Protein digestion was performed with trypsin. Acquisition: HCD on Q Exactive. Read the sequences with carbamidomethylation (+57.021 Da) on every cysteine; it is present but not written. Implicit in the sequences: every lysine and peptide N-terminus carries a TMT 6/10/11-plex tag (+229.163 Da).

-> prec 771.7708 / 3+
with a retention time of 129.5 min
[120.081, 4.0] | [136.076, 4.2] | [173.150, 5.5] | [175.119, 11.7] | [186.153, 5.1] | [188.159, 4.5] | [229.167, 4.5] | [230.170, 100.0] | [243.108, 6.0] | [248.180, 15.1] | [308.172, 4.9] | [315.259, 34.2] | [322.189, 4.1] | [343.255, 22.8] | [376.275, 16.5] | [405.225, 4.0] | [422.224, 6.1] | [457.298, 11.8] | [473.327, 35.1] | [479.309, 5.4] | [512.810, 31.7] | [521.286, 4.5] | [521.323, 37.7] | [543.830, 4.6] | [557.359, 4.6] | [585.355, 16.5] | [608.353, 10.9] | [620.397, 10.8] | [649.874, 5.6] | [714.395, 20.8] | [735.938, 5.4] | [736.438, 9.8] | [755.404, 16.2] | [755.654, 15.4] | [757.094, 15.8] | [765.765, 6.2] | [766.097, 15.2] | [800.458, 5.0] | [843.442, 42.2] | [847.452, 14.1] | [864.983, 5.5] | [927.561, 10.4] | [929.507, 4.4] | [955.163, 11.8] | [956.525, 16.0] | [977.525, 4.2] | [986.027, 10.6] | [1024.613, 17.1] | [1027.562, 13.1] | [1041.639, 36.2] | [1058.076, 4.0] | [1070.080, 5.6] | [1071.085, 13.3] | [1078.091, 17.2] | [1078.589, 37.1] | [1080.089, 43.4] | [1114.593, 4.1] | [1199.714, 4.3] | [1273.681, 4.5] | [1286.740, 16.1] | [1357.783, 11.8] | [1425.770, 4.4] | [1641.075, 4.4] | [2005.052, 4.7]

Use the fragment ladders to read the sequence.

Neutral mass 2312.291 Da (precursor m/z 771.7708, 3+).

y-ion ladder, read starting at the C-terminus, from H2O plus a proton (19.018):
y1 376.275: +357.257 = K(+229.16)
y2 473.327: +97.052 = P
y3 620.397: +147.070 = F
y ion 1041.639: +421.242 = an open gap
y ion 1199.714: +158.075 = a gap that fits A + S, or G + T (order open)
y ion 1286.740: +87.026 = S
y ion 1357.783: +71.043 = A
Final y -> MH+: 955.51 = an open gap

b series from the N-terminal end, starting value H+ (1.007):
b1 343.255: +342.248 = L/I with the terminal +229.16
b2 457.298: +114.043 = N
b3 585.355: +128.057 = Q
b4 714.395: +129.040 = E
b5 843.442: +129.047 = E
b6 956.525: +113.083 = L/I
b7 1027.562: +71.037 = A
b8 1114.593: +87.031 = S

So far the sequence reads LNQEELAS[158.075][421.242]FPK, with masses in place of the unread parts. I and L are not distinguished.

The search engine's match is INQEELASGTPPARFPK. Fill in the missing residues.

GT accounts for the 158.075 gap (calc. 158.069).
PPAR accounts for the 421.242 gap (calc. 421.244).
Calculated mass 2312.289 Da; observed 2312.291 Da.

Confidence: 99%
Labelled peaks: [(376.275, "y1"), (473.327, "y2"), (620.397, "y3"), (1041.639, "y7"), (521.323, "y7++"), (1199.714, "y9"), (1286.740, "y10"), (1357.783, "y11"), (735.938, "y12++"), (800.458, "y13++"), (864.983, "y14++"), (986.027, "y16++"), (343.255, "b1"), (457.298, "b2"), (585.355, "b3"), (714.395, "b4"), (843.442, "b5"), (956.525, "b6"), (1027.562, "b7"), (1114.593, "b8"), (847.452, "b14++"), (927.561, "y6-NH3"), (1024.613, "y7-NH3"), (512.810, "y7-NH3++"), (315.259, "a1"), (557.359, "a3"), (765.765, "parent-H2O+++"), (766.097, "parent-NH3+++"), (243.108, "internal NQ"), (120.081, "F immonium"), (230.170, "cleaved tag")]